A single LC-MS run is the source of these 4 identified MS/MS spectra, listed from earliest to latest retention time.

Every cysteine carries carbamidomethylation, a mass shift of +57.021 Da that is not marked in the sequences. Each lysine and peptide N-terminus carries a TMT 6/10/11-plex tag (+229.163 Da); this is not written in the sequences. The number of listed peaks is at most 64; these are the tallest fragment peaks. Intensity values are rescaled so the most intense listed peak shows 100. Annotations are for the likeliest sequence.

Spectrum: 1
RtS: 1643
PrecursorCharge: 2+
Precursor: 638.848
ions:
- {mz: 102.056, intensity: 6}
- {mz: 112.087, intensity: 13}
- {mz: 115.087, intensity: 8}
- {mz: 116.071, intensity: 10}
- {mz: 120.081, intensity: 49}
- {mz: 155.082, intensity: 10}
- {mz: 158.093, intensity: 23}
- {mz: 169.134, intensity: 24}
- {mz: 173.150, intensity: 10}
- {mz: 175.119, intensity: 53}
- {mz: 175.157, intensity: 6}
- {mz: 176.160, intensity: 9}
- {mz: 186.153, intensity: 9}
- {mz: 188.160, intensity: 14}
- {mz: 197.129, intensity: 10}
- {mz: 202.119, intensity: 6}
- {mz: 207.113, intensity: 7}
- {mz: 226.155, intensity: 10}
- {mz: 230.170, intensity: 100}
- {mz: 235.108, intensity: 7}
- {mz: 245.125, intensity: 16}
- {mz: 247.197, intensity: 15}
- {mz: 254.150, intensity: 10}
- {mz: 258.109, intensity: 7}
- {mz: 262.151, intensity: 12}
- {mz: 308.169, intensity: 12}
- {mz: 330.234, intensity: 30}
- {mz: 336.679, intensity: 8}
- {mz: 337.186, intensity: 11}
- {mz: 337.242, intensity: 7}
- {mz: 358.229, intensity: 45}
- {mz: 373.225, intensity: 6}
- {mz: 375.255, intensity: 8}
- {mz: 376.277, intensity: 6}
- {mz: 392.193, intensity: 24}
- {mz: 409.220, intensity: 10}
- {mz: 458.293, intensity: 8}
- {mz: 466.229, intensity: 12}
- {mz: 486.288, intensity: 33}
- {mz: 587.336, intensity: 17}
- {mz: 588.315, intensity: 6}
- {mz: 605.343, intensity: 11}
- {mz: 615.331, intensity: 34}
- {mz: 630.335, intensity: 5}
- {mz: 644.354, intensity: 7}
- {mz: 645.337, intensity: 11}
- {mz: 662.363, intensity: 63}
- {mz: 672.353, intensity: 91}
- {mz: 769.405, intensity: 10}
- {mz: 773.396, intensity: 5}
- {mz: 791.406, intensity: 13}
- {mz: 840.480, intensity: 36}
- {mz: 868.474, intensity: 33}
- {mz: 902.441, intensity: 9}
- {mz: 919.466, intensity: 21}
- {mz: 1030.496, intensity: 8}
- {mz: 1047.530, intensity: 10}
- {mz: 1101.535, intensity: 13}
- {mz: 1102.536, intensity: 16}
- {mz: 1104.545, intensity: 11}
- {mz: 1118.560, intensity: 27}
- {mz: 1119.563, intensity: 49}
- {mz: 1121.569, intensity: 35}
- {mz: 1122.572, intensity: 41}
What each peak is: 175.119 (y_1 +R) | 262.151 (y_2 +S) | 409.220 (y_3 +F) | 605.343 (y_5 +PV) | 662.363 (y_6 +G) | 791.406 (y_7 +E) | 919.466 (y_8 +Q) | 358.229 (b_1 +Q) | 486.288 (b_2 +Q) | 615.331 (b_3 +E) | 672.353 (b_4 +G) | 769.405 (b_5 +P) | 868.474 (b_6 +V) | 158.093 (y_1-NH3) | 245.125 (y_2-NH3) | 392.193 (y_3-NH3) | 588.315 (y_5-NH3) | 644.354 (y_6-H2O) | 645.337 (y_6-NH3) | 773.396 (y_7-H2O) | 902.441 (y_8-NH3) | 330.234 (a_1) | 458.293 (a_2) | 587.336 (a_3) | 840.480 (a_6) | 630.335 (p-NH3²⁺) | 155.082 (GP internal) | 169.134 (PV-CO internal) | 197.129 (PV internal) | 207.113 (FS-CO internal) | 235.108 (FS internal) | 254.150 (GPV internal) | 258.109 (QE internal) | 102.056 (immonium E) | 112.087 (immonium R-NH3) | 120.081 (immonium F) | 230.170 (cleaved tag)
Proposed sequence: QQEGPVFSR (0.99)
Chemical formula: C53[13C]4H90N15[15N]O17 | Explained intensity: 70% | Stretches of unproven order: none

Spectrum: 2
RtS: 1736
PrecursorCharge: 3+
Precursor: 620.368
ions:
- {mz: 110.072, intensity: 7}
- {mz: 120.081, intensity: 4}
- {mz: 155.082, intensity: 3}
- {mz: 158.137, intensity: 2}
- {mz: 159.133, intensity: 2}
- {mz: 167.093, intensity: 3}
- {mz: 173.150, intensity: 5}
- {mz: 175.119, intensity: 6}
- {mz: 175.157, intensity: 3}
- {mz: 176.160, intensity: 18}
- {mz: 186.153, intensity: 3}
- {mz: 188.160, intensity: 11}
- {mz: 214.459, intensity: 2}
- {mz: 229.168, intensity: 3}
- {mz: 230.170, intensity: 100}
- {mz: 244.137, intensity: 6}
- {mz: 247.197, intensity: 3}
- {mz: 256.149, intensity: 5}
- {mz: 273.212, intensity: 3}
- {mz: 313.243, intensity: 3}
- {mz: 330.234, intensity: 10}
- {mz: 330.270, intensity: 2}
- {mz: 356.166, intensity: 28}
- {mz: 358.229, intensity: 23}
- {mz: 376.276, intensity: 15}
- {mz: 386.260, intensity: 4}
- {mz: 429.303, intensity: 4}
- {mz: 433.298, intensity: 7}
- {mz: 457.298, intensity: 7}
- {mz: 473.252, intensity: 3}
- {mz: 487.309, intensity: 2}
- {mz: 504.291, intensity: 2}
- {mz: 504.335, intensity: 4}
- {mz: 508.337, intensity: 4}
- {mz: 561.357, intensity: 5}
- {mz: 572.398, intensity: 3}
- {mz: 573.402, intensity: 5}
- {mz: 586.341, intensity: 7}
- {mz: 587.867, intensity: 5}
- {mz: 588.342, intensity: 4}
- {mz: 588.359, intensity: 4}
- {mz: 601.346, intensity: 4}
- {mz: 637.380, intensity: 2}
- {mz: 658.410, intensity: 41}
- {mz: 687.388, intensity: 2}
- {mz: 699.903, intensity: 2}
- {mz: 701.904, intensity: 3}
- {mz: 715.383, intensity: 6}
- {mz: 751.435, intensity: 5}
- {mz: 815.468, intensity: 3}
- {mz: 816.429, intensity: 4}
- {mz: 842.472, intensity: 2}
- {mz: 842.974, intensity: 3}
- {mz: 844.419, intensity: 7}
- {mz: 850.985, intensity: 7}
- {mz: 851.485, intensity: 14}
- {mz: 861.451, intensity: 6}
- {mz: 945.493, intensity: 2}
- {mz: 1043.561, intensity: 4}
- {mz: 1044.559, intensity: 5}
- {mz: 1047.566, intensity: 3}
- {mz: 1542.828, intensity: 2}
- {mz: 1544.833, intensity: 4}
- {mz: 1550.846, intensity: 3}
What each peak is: 376.276 (y_1 +K) | 433.298 (y_2 +G) | 504.335 (y_3 +A) | 561.357 (y_4 +G) | 658.410 (y_5 +P) | 508.337 (y_6²⁺ +K) | 637.380 (y_8²⁺ +EE) | 701.904 (y_9²⁺ +E) | 751.435 (y_10²⁺ +V) | 358.229 (b_1 +Q) | 457.298 (b_2 +V) | 586.341 (b_3 +E) | 715.383 (b_4 +E) | 844.419 (b_5 +E) | 601.346 (b_6²⁺ +K) | 487.309 (y_3-NH3) | 330.234 (a_1) | 429.303 (a_2) | 687.388 (a_4) | 816.429 (a_5) | 230.170 (cleaved tag)
Proposed sequence: QVEEEKPGAGK (0.99)
Chemical formula: C73[13C]12H142N17[15N]3O25 | Explained intensity: 55% | Stretches of unproven order: none

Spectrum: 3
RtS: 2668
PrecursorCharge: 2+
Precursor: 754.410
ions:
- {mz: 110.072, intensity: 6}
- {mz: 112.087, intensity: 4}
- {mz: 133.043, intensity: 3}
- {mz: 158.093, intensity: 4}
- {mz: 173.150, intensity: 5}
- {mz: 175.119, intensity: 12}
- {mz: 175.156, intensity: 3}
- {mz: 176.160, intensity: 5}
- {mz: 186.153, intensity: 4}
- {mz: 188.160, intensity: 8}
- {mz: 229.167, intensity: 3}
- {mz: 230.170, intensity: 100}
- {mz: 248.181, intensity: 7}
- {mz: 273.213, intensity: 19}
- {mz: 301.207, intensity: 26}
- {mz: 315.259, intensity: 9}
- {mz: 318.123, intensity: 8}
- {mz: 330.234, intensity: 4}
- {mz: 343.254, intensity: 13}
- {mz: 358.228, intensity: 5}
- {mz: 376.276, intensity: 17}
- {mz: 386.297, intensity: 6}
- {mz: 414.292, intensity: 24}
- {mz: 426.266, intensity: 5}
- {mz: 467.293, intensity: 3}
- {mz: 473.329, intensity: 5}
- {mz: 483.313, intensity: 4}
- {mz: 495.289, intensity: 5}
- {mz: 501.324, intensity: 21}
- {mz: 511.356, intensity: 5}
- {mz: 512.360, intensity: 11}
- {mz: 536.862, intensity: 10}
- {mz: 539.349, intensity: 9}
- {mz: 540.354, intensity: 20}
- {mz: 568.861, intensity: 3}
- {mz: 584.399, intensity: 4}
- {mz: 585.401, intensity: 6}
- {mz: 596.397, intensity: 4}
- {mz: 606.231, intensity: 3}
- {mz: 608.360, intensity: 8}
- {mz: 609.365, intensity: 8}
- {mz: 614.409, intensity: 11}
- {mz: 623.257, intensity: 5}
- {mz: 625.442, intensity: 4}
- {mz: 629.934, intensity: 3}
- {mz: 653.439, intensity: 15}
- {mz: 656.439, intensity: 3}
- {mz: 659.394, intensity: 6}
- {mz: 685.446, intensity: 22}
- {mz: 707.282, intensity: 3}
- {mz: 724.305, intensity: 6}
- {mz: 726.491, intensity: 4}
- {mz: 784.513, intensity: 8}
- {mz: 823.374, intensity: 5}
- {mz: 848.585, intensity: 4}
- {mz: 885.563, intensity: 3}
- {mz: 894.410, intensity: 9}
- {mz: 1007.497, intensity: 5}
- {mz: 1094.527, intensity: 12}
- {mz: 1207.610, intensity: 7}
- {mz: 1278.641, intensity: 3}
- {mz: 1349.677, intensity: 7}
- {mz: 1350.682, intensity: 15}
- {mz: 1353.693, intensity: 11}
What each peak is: 175.119 (y_1 +R) | 623.257 (y_6) | 724.305 (y_7 +T) | 823.374 (y_8 +V) | 894.410 (y_9 +A) | 1007.497 (y_10 +I) | 1094.527 (y_11 +S) | 1207.610 (y_12 +L) | 301.207 (b_1 +A) | 414.292 (b_2 +L) | 501.324 (b_3 +S) | 614.409 (b_4 +I) | 685.446 (b_5 +A) | 784.513 (b_6 +V) | 885.563 (b_7 +T) | 158.093 (y_1-NH3) | 318.123 (y_2-NH3) | 606.231 (y_6-NH3) | 707.282 (y_7-NH3) | 483.313 (b_3-H2O) | 596.397 (b_4-H2O) | 273.213 (a_1) | 386.297 (a_2) | 473.329 (a_3) | 112.087 (immonium R-NH3) | 133.043 (immonium C(cam)) | 230.170 (cleaved tag)
Proposed sequence: ALSIAVTGSGSCR (0.99)
Chemical formula: C59[13C]4H111N18[15N]O21S | Explained intensity: 57% | Stretches of unproven order: G8-C12

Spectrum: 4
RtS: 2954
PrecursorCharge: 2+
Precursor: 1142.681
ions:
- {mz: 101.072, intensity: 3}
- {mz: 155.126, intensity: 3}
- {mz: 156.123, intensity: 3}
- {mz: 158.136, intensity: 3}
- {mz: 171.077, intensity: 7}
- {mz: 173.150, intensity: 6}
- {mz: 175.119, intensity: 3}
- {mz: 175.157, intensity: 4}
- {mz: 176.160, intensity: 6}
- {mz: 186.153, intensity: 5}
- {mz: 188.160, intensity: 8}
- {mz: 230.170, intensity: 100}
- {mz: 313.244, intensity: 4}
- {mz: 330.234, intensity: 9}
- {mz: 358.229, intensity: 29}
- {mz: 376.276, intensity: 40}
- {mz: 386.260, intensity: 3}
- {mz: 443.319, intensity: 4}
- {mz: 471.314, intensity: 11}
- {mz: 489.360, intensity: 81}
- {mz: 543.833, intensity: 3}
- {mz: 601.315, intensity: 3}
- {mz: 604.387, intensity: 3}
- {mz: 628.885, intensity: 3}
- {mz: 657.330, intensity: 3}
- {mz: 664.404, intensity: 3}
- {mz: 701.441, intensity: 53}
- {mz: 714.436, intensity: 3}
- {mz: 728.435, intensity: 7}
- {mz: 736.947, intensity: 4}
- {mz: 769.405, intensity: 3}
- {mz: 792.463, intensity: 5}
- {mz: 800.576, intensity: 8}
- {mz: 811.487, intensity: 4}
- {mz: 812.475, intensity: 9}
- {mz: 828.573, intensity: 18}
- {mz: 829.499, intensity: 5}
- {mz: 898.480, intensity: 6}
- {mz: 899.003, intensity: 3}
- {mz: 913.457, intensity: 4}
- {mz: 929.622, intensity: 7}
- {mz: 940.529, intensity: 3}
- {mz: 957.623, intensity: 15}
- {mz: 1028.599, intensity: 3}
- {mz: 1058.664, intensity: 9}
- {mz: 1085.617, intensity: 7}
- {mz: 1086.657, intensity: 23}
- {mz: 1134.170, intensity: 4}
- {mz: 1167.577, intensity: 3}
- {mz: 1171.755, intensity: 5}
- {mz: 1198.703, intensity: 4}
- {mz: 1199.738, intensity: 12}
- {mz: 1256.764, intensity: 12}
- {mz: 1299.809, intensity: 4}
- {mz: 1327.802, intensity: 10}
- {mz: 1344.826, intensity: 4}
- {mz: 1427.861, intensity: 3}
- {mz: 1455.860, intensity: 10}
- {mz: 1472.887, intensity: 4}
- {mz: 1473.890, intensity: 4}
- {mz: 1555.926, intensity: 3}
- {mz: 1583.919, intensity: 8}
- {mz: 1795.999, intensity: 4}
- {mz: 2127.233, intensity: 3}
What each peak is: 376.276 (y_1 +K) | 489.360 (y_2 +L) | 604.387 (y_3 +D) | 701.441 (y_4 +P) | 829.499 (y_5 +Q) | 1028.599 (y_7 +AQ) | 1085.617 (y_8 +G) | 1198.703 (y_9 +L) | 358.229 (b_1 +Q) | 471.314 (b_2 +L) | 828.573 (b_3 +K) | 957.623 (b_4 +E) | 1086.657 (b_5 +E) | 1199.738 (b_6 +L) | 1256.764 (b_7 +G) | 628.885 (b_7²⁺) | 1327.802 (b_8 +A) | 664.404 (b_8²⁺) | 1455.860 (b_9 +Q) | 728.435 (b_9²⁺) | 1583.919 (b_10 +Q) | 792.463 (b_10²⁺) | 1795.999 (b_12 +PD) | 811.487 (y_5-H2O) | 812.475 (y_5-NH3) | 940.529 (y_6-NH3) | 330.234 (a_1) | 443.319 (a_2) | 800.576 (a_3) | 929.622 (a_4) | 1058.664 (a_5) | 1171.755 (a_6) | 1299.809 (a_8) | 1427.861 (a_9) | 1555.926 (a_10) | 1134.170 (p-NH3²⁺) | 101.072 (immonium Q) | 230.170 (cleaved tag)
Proposed sequence: QLKEELGAQQPDLK (0.99)
Chemical formula: C93[13C]12H177N22[15N]3O30 | Explained intensity: 84% | Stretches of unproven order: none

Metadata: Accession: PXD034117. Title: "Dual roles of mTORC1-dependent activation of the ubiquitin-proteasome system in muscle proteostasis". The origin of the sample is Mus musculus. The sample: material: skeletal muscle. The sample was digested using trypsin. Instrument | Q Exactive HF.